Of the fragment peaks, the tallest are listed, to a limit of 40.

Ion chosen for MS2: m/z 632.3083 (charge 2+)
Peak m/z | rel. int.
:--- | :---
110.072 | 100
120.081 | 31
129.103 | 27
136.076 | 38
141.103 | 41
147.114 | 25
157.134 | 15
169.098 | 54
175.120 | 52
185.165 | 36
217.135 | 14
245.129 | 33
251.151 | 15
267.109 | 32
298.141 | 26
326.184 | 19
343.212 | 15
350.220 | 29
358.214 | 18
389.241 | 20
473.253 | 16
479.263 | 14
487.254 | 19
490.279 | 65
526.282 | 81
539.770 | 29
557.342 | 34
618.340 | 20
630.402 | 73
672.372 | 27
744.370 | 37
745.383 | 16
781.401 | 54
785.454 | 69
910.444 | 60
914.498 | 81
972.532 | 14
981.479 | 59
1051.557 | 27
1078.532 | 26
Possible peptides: not identified

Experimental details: Enzyme used for proteolysis: trypsin. The data were collected using HCD fragmentation.